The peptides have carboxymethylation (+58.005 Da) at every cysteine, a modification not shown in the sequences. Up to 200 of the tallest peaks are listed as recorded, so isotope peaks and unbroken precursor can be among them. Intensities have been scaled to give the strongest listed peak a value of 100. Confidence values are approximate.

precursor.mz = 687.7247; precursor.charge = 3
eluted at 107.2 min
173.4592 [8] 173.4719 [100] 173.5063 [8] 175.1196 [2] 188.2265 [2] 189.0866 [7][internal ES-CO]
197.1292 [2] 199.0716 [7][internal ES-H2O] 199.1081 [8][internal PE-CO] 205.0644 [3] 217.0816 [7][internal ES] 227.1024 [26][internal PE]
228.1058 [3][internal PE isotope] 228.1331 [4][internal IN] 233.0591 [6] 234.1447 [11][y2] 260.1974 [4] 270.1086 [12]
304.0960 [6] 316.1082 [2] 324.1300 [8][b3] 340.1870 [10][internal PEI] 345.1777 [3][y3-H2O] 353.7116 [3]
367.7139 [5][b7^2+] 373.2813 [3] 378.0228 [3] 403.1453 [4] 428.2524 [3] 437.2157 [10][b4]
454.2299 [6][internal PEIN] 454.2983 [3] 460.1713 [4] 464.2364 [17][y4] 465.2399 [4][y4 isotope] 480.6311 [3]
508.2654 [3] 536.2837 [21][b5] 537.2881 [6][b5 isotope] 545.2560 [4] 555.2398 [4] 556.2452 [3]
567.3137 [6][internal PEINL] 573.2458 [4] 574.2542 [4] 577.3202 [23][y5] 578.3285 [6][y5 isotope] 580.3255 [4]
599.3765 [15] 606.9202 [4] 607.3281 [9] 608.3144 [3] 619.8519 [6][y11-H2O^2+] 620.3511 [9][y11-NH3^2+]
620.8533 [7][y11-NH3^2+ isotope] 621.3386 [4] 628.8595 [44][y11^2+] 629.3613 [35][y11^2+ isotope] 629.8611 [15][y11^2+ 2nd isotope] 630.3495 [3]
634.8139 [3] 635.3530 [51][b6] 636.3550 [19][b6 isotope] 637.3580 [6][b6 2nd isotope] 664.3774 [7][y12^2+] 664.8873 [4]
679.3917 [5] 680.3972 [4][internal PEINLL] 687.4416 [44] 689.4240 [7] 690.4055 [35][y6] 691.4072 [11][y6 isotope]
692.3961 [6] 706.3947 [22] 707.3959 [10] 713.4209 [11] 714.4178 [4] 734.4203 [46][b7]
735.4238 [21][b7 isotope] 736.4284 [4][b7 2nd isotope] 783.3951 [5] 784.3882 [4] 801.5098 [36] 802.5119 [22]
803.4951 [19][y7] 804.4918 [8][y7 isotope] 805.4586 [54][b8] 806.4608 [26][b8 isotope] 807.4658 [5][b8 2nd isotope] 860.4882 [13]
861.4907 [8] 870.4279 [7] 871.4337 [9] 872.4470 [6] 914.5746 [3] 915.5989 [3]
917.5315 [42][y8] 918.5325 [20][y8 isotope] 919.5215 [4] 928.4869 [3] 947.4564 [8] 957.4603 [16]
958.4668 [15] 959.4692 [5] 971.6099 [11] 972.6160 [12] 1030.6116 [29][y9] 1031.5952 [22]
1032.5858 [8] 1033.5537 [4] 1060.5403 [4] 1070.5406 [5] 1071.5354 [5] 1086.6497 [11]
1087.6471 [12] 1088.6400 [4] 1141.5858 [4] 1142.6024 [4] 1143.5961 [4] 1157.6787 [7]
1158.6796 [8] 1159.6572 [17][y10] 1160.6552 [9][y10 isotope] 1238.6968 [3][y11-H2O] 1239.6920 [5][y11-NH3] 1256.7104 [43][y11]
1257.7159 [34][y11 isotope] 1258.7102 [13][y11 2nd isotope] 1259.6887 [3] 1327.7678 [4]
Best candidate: GHEIVVVAPEINLLLTESK
Probability correct: 0.99
Calculated mass: 2060.1518 Da | Bond coverage: 14 of 18 | Order not shown by the fragments: G1-E3, T16-E17, S18-K19

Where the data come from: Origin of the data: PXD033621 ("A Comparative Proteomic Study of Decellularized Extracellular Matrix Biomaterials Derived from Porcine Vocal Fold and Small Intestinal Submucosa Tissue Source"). This sample is of Sus scrofa origin. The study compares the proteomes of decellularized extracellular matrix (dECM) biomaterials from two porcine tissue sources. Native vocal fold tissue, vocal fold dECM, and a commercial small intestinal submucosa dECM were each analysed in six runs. Experimental condition: material: vocal fold; treatment: decellularized. enzyme=trypsin. Instrument = Orbitrap Fusion.